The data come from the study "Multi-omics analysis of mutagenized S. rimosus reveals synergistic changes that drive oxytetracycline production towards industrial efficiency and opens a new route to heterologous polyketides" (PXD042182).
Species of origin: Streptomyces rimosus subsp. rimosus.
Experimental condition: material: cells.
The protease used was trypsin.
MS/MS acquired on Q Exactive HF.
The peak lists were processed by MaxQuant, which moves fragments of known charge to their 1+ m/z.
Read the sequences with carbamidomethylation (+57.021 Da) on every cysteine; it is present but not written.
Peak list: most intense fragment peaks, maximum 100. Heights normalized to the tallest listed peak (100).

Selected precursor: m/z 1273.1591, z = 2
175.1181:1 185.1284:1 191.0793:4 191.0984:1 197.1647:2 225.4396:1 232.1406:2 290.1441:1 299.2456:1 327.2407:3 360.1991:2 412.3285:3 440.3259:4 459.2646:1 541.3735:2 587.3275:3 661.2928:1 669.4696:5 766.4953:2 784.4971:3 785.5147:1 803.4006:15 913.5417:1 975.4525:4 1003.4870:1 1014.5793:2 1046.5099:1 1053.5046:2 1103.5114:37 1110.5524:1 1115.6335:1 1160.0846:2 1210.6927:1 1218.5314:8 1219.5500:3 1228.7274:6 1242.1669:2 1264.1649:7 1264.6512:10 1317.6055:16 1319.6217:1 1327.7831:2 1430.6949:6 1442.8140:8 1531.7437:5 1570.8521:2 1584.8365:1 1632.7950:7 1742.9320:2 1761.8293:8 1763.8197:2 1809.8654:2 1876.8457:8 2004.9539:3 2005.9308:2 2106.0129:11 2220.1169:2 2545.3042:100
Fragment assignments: 175.1181 = y1 +R | 232.1406 = y2 +G | 360.1991 = y3 +Q | 459.2646 = y4 +V | 587.3275 = y5 +Q | 803.4006 = y7 +SE | 975.4525 = y9 +GD | 1103.5114 = y11 +GA | 1218.5314 = y12 +D | 1317.6055 = y13 +V | 1430.6949 = y14 +I | 1531.7437 = y15 +T | 1632.7950 = y16 +T | 1761.8293 = y17 +E | 1876.8457 = y18 +D | 2004.9539 = y19 +K | 2106.0129 = y20 +T | 1053.5046 = y20++ | 327.2407 = b3 +KVV | 440.3259 = b4 +I | 541.3735 = b5 +T | 669.4696 = b6 +K | 784.4971 = b7 +D | 913.5417 = b8 +E | 1014.5793 = b9 +T | 1115.6335 = b10 +T | 1228.7274 = b11 +I | 1327.7831 = b12 +V | 1442.8140 = b13 +D | 1570.8521 = b15 +GA | 1742.9320 = b17 +GD | 766.4953 = b7-H2O | 1210.6927 = b11-H2O | 299.2456 = a3 | 412.3285 = a4 | 1264.1649 = precursor-H2O++ | 1264.6512 = precursor-NH3++ | 2545.3042 = precursor
Rank 1: KVVITKDETTIVDGAGDSEQVQGR
Assignment confidence: almost certain, 99%
Alternative assignments: n/a
Mods: none
Mass error: +0.2 ppm
Matched intensity: 90%
Cleavages seen: 18 of 23
Residues whose order the peaks leave open: K1-V3, G14-A15, G16-D17, S18-E19